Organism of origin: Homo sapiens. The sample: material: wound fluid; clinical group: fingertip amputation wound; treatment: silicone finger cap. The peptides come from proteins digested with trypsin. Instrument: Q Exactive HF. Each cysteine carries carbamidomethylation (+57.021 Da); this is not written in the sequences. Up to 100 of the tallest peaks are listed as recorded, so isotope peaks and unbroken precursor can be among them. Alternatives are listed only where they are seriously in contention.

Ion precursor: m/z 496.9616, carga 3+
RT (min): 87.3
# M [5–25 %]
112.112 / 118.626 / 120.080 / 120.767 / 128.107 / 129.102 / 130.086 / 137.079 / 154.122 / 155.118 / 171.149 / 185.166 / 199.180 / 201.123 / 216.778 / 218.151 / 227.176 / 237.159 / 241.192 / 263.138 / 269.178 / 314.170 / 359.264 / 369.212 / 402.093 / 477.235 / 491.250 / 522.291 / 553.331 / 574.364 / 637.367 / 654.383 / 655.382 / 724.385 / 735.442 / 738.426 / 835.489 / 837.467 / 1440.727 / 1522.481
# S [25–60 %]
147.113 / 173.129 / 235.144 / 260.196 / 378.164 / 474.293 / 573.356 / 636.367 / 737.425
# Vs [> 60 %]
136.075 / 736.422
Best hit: [Delta:H(2)C(2)]-VKDLATVYVDVLK
Assignment confidence: 85%
Next best: something else [15%]
Mass error: +2.0 ppm
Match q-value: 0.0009
Source protein: Apolipoprotein A-I (APOA1, P02647)
Position in protein: 35-47
Species: Homo sapiens
Fragment assignments: 129.102 y1-H2O, 130.086 y1-NH3, 136.075 imm(Y), 137.079 imm(Y) iso1, 147.113 y1, 173.129 TV-CO internal, 201.123 TV internal, 235.144 VY-CO internal, 237.159 b2-NH3, 260.196 y2, 263.138 VY internal, 314.170 VDV internal, 359.264 y3, 369.212 b3, 378.164 YVD internal, 474.293 y4, 477.235 VYVD internal, 553.331 b5, 573.356 y5, 574.364 y5 iso1, 636.367 b6-H2O, 637.367 b6-H2O iso1, 654.383 b6, 655.382 b6 iso1, 735.442 b7-H2O, 736.422 y6, 737.425 y6 iso1, 738.426 y6 iso2, 835.489 y7